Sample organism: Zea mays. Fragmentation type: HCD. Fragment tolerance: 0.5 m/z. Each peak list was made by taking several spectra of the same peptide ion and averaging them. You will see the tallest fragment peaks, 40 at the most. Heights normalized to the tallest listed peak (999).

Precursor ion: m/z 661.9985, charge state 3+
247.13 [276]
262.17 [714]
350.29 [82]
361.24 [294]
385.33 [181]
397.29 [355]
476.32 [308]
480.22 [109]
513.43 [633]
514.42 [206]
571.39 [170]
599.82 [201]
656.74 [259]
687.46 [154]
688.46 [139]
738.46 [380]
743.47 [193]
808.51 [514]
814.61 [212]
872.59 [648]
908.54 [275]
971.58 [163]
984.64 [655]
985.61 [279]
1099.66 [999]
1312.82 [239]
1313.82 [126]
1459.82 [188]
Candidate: YDFVFNVDIGDGEPIRK (near certain)
PTMs: none
Molecular formula: C91H134N22O28
Share of listed intensity explained: 43%
Bonds covered: 8 of 16
Residues the ladder does not order: Y1-V4, I9-G10, G12-E13, P14-K17
Fragment assignments: y4 (513.43) | y6++ +GE (350.29) | y7 +D (814.61) | y9 +IG (984.64) | y10 +D (1099.66) | y11++ +V (599.82) | y12 +N (1312.82) | y13 +F (1459.82) | y4 isotope (514.42) | y9 isotope (985.61) | y12 isotope (1313.82)